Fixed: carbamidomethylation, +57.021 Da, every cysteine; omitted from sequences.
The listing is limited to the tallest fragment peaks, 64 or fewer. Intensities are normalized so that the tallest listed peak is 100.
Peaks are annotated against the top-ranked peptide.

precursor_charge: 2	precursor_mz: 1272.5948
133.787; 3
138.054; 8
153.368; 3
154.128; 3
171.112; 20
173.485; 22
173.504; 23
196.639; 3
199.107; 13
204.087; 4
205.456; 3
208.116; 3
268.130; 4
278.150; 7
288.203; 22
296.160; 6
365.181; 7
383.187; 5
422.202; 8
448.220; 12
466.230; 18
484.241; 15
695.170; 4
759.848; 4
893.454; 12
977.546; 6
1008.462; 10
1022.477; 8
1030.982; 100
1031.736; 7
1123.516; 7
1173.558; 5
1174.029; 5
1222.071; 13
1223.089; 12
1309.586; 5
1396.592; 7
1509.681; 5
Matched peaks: 288.203 is y2 +LR | 893.454 is y7 | 1008.462 is y8 +D | 1123.516 is y9 +D | 1309.586 is y11 +AD | 1396.592 is y12 +S | 1509.681 is y13 +L | 1030.982 is y19++ | 1173.558 is y22++ +PST | 1222.071 is y23++ +P | 199.107 is b2 +TP | 296.160 is b3 +P | 383.187 is b4 +S | 484.241 is b5 +T | 1022.477 is y19-NH3++ | 278.150 is b3-H2O | 365.181 is b4-H2O | 466.230 is b5-H2O | 171.112 is a2
Best candidate: TPPSTPPATANLSADDDFQNTDLR
Confidence: near certain
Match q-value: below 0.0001; Source protein: Deoxynucleoside triphosphate triphosphohydrolase SAMHD1 (Samhd1, Q60710); Measured neutral mass: 2543.175 Da; Order not fixed by the main ion series: P6-N11, A14-D15, F18-D22, L23-R24

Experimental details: The sample analysed here came from Mus musculus. Peptides were generated by digestion with trypsin. Fragmentation: HCD; instrument: Orbitrap Fusion Lumos.